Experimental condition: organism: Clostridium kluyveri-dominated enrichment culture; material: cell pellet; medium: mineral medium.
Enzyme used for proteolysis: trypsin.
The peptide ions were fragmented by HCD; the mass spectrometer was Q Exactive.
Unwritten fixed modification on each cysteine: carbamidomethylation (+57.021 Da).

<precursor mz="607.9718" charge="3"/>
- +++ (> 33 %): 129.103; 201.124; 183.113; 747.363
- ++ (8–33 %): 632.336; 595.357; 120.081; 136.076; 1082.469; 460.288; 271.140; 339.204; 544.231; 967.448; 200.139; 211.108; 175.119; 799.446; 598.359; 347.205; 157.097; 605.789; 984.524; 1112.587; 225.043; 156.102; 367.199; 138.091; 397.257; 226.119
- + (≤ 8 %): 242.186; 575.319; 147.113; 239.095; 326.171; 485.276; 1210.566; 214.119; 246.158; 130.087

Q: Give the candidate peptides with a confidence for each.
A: EVGVNLKDGYN(deam)GDLTAR 99%

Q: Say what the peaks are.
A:
- 175.119: y1
- 246.158: y2
- 347.205: y3
- 460.288: y4
- 575.319: y5
- 632.336: y6
- 747.363: y7
- 967.448: y9
- 1082.469: y10
- 1210.566: y11
- 605.789: y11^2
- 211.108: b2-18
- 367.199: b4-18
- 201.124: a2
- 129.103: internal VG-28
- 157.097: internal VG
- 214.119: internal VN
- 242.186: internal LK
- 271.140: internal GVN
- 136.076: imm(Y)

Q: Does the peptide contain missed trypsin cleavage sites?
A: 1: after K7.

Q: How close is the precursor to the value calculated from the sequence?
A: The calculated m/z is 607.9708, so the error is +1.7 ppm.

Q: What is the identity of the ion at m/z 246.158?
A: Peak m/z 246.158 -> y2: the last 2 residues (AR), charge 1+.

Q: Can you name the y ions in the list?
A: y1, y2, y3, y4, y5, y6, y7, y9, y10 and y11.